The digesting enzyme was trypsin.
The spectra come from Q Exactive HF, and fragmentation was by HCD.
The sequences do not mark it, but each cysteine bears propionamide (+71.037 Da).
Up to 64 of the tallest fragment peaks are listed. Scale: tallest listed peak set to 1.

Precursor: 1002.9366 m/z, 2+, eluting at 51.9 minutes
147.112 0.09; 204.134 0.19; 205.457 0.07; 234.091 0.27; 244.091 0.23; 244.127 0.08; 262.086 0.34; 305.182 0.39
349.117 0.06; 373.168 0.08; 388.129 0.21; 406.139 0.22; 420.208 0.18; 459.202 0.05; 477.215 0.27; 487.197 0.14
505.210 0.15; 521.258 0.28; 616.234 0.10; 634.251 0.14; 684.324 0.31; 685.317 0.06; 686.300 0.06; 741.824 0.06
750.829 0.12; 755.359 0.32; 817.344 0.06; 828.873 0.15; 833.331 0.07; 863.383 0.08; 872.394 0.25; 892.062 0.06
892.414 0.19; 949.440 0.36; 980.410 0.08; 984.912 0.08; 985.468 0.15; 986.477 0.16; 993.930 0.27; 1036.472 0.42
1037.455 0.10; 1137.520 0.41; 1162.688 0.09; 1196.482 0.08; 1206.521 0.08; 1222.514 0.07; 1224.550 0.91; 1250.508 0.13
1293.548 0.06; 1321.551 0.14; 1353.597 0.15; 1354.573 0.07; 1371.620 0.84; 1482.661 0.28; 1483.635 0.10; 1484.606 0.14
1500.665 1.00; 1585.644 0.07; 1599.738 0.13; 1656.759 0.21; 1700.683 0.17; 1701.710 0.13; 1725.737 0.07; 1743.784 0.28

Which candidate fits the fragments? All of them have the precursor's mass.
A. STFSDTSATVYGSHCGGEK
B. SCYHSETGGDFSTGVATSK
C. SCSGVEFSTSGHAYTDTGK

SCSGVEFSTSGHAYTDTGK, choice C. Tally of matched b and y ions: 1 for A, 4 for B and 30 for C.

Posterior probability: 99%
Fragment ions:
y1 147.112
y2 204.134
y3 305.182
y4 420.208
y5 521.258
y6 684.324
y7 755.359
y8 892.414
y9 949.440
y10 1036.472
y11 1137.520
y12 1224.550
y13 1371.620
y14 1500.665
y14++ 750.829
y15 1599.738
y16 1656.759
y16++ 828.873
y17 1743.784
y17++ 872.394
b2 262.086
b3 349.117
b4 406.139
b5 505.210
b6 634.251
b12 1250.508
b13 1321.551
b14 1484.606
b15 1585.644
b16 1700.683
y13-H2O 1353.597
y14-H2O 1482.661
y14-NH3 1483.635
y14-H2O++ 741.824
y17-H2O++ 863.383
b4-H2O 388.129
b5-H2O 487.197
b6-H2O 616.234
a2 234.091
a5 477.215
a12 1222.514
a13 1293.548
precursor-H2O++ 993.930
int SGV 244.127